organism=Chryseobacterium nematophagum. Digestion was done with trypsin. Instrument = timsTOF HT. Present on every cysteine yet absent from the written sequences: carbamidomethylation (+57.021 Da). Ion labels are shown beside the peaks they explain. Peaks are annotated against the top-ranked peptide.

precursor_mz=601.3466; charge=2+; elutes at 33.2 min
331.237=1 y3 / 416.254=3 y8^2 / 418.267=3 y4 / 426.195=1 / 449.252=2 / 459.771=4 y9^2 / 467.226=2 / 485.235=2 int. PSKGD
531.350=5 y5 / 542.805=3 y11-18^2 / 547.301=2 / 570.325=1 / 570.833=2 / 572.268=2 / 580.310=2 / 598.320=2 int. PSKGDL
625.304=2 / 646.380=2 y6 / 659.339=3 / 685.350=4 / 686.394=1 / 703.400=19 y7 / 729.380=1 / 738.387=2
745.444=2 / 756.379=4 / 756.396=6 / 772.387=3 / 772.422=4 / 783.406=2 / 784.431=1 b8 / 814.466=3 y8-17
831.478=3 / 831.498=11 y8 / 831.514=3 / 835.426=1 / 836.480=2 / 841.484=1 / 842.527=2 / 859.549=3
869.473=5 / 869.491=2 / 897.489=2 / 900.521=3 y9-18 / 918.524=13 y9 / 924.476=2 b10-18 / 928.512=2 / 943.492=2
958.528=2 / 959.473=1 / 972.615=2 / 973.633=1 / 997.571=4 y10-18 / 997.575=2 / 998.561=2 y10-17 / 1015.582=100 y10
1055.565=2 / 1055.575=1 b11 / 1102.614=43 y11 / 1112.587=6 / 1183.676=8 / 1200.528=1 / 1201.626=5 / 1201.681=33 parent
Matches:
#1 VSPSKGDLSALK [99%]
Calculated monoisotopic mass: 1200.6714 Da; Mass error: +6.0 ppm; Bonds covered: 10 of 11; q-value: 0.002; Source protein: Uncharacterized protein (D1632_04670, A0A3M7LD73); Position in protein: 81-92; Species: Chryseobacterium nematophagum; Neutral mass: 1200.679 Da; Peptide ends: one end was not made by the enzyme